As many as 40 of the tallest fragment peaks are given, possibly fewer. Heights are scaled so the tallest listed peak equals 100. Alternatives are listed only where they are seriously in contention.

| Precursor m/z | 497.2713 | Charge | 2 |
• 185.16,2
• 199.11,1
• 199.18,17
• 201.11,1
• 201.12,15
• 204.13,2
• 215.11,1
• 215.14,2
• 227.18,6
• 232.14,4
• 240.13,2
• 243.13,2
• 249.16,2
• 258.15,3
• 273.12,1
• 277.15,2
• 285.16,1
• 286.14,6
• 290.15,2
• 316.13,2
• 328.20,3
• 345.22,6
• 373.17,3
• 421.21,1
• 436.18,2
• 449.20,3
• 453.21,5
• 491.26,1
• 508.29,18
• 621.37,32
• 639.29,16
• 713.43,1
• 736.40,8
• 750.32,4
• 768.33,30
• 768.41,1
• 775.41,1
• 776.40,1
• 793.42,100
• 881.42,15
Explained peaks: [(232.14, "y2"), (345.22, "y3"), (508.29, "y4"), (621.37, "y5"), (736.40, "y6"), (793.42, "y7"), (201.12, "b2"), (258.15, "b3"), (373.17, "b4"), (215.11, "y2-NH3"), (328.20, "y3-NH3"), (491.26, "y4-NH3"), (775.41, "y7-H2O"), (776.40, "y7-NH3"), (240.13, "b3-H2O"), (249.16, "int(IY-CO)"), (277.15, "int(IY)"), (286.14, "int(IGD)"), (449.20, "int(GDIY)")]
Potential peptides:
* SIGDIYLGR - very strong, 99%
Formula: C44H72N12O14; Mass error: -1.1 ppm; Bonds covered: 6 of 8; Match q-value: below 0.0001; Protein match: Ribonuclease G (cafA, Q8KAA6); Observed mass: 992.528 Da; Order taken from the database: S1-I2, G8-R9
Likely interfering peptide: ILEWYDR (2+, m/z 497.75): b2 227.18, y2 290.15, y3 453.21, y4 639.29, y5 768.33, y6 881.42

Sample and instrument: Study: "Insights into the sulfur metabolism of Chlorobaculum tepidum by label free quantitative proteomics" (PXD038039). Origin (species): Chlorobaculum tepidum TLS. Sample details: material: whole cell lysate; time: 40 hours post incubation. Peptides were produced with trypsin as the protease. Precursors were fragmented using HCD.